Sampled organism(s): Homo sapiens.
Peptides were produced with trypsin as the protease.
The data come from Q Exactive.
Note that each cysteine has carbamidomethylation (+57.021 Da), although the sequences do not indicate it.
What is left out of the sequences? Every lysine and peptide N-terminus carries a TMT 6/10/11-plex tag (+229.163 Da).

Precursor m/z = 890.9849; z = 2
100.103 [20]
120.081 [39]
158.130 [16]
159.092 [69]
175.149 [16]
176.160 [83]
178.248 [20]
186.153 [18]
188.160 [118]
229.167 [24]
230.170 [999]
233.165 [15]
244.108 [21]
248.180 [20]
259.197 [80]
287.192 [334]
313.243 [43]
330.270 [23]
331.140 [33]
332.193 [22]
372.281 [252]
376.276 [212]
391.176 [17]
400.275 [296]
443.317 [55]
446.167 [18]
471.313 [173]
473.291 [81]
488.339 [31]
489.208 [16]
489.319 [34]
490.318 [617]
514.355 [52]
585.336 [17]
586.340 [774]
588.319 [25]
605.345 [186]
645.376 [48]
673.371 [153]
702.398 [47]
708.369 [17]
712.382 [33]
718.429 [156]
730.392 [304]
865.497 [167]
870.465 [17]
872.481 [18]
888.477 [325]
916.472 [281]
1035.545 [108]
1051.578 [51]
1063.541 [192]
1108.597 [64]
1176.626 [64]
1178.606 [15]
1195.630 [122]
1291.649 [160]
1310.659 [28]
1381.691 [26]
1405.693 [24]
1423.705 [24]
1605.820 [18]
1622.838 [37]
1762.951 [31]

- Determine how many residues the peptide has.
  Peptide length = 12 residues.

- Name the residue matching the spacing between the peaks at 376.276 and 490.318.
  The gap comes to 114.042. The residue that fits is asparagine (N), residue mass 114.043.

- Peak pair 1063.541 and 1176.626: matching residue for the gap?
  Between the peaks lies a gap of 113.085, matching leucine or isoleucine (L/I), for which the residue mass is 113.084.

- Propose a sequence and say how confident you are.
  GLADSGWFLDNK [99%]

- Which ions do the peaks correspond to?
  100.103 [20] none
120.081 [39] imm F
158.130 [16] none
159.092 [69] imm W
175.149 [16] none
176.160 [83] none
178.248 [20] none
186.153 [18] none
188.160 [118] none
229.167 [24] none
230.170 [999] intact tag
233.165 [15] none
244.108 [21] internal GW
248.180 [20] none
259.197 [80] a1
287.192 [334] b1
313.243 [43] none
330.270 [23] none
331.140 [33] internal SGW
332.193 [22] none
372.281 [252] a2
376.276 [212] y1
391.176 [17] internal GWF
400.275 [296] b2
443.317 [55] a3
446.167 [18] internal DSGW
471.313 [173] b3
473.291 [81] y2-NH3
488.339 [31] none
489.208 [16] none
489.319 [34] none
490.318 [617] y2
514.355 [52] none
585.336 [17] none
586.340 [774] b4
588.319 [25] y3-NH3
605.345 [186] y3
645.376 [48] a5
673.371 [153] b5
702.398 [47] a6
708.369 [17] none
712.382 [33] b6-H2O
718.429 [156] y4
730.392 [304] b6
865.497 [167] y5
870.465 [17] none
872.481 [18] none
888.477 [325] a7
916.472 [281] b7
1035.545 [108] a8
1051.578 [51] y6
1063.541 [192] b8
1108.597 [64] y7
1176.626 [64] b9
1178.606 [15] y8-NH3
1195.630 [122] y8
1291.649 [160] b10
1310.659 [28] y9
1381.691 [26] y10
1405.693 [24] b11
1423.705 [24] none
1605.820 [18] none
1622.838 [37] none
1762.951 [31] none

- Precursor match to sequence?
  m/z calculated: 890.9853. Resulting error: -0.5 ppm.

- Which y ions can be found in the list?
  y1, y2, y3, y4, y5, y6, y7, y8, y9 and y10.

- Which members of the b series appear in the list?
  b1, b2, b3, b4, b5, b6, b7, b8, b9, b10 and b11.